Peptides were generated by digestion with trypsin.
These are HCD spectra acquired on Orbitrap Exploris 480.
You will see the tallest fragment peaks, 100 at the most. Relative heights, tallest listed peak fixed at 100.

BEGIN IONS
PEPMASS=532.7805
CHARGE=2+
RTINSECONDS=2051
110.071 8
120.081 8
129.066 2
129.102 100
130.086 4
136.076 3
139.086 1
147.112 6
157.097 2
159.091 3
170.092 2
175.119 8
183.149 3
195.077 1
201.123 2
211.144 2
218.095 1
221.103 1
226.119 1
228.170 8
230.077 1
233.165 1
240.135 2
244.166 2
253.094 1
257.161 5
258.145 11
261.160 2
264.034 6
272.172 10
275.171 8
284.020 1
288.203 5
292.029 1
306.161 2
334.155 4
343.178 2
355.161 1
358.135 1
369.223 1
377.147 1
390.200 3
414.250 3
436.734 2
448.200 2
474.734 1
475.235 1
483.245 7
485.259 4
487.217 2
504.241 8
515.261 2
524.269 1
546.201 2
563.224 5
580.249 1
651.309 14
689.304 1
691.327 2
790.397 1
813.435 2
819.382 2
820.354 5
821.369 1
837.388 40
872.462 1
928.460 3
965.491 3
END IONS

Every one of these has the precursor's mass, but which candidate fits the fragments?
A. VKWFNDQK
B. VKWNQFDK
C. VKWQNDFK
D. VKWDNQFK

VKWFNDQK, option A. Ion matches (b and y): 10 for A, 7 for B, 7 for C and 7 for D.

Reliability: 99%
Annotated peaks: 120.081 [imm(F)], 129.102 [y1-H2O+], 130.086 [y1-NH3+], 147.112 [y1+], 159.091 [imm(W)], 211.144 [b2-NH3+], 228.170 [b2+], 257.161 [y2-H2O+], 258.145 [y2-NH3+], 275.171 [y2+], 358.135 [NDQ internal], 377.147 [FND internal], 390.200 [y3+], 414.250 [b3+], 448.200 [WFN internal], 474.734 [y7-NH3++], 483.245 [y7++], 487.217 [y4-NH3+], 504.241 [y4+], 524.269 [parent-NH3++], 563.224 [WFND internal], 651.309 [y5+], 819.382 [y6-H2O+], 820.354 [y6-NH3+], 837.388 [y6+], 965.491 [y7+]